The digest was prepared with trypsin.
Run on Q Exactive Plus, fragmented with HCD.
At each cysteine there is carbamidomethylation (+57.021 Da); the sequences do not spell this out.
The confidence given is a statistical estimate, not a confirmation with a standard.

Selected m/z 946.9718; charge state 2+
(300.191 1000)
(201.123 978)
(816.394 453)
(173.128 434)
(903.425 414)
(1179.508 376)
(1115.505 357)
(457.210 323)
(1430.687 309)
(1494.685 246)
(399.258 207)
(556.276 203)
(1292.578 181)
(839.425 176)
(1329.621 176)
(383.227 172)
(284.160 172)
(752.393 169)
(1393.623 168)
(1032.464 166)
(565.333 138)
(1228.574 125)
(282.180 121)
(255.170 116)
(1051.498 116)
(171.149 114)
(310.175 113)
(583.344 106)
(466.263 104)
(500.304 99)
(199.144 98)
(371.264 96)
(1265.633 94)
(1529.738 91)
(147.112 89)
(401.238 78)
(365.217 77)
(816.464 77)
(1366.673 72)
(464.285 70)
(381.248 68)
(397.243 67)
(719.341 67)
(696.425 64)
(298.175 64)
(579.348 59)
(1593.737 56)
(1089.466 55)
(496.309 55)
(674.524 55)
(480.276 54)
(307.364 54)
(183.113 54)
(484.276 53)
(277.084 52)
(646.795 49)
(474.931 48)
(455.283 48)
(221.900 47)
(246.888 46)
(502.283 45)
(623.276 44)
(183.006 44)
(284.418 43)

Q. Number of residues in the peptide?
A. Length: 16 residues.

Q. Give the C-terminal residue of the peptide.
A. Residue: lysine (K).

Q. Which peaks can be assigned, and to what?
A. y1+ 147.112, internal-VV-CO 171.149, a2+ 173.128, b2-H2O+ 183.113, internal-VV 199.144, b2+ 201.123, internal-M[Oxidation]E 277.084, b3-H2O+ 282.180, b3+ 300.191, y2+ 310.175, a4+ 371.264, b4-H2O+ 381.248, b4+ 399.258, internal-VVTT 401.238, y3+ 457.210, b5+ 500.304, y4+ 556.276, b6-H2O+ 583.344, y10++ 646.795, b7-H2O+ 696.425, y5+ 719.341, y6-CH4SO+ 752.393, y6+ 816.394, y7-CH4SO+ 839.425, y7+ 903.425, y8+ 1032.464, y9-CH4SO+ 1115.505, y9+ 1179.508, y10+ 1292.578, y11+ 1393.623, y12-CH4SO+ 1430.687, y12+ 1494.685, y13+ 1593.737

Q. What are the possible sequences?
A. TVVVTTIM[Oxidation]ESPYVM[Oxidation]YK
Posterior probability: 0.99

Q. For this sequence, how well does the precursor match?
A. Error in ppm: -1.1 (calculated m/z 946.9728).

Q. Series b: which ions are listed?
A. b2, b3, b4 and b5.

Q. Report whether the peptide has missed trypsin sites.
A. There are none.